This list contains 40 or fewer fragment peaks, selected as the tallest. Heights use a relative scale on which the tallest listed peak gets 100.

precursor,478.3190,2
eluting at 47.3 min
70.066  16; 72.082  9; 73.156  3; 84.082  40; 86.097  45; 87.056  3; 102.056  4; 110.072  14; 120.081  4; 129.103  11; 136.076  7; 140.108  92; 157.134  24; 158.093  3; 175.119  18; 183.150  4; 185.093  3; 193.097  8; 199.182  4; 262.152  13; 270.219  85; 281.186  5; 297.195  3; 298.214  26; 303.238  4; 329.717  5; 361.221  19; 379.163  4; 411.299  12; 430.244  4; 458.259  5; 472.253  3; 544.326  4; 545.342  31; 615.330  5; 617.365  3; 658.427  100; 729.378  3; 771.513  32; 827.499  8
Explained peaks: imm(V) 72.08 | imm(L/I) 86.10 | a1 157.13 | y1-NH3 158.09 | y1 175.12 | y2 262.15 | a2 270.22 | b2-NH3 281.19 | b2 298.21 | y5²⁺ 329.72 | y3 361.22 | b3 411.30 | y4 545.34 | y5 658.43 | y6 771.51
Peptide: K(+56.03)LLK(+56.03)VSR (0.90)
Modified residues: propionylation on K1 and propionylation on K4 | Monoisotopic mass: 954.6226 Da | Precursor mass error: +0.9 ppm | Bonds covered: 6 of 6 | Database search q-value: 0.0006 | Protein: INO80 complex subunit E (INO80E, Q8NBZ0) | Measured neutral mass: 954.623 Da

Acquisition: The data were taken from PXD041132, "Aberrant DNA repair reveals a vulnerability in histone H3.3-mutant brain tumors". Sample: Homo sapiens. Recorded for this sample: strain: U2OS; material: cells (histone gel bands from total extract). The proteins were cleaved with trypsin. Precursors were fragmented using HCD; instrument: Q Exactive HF.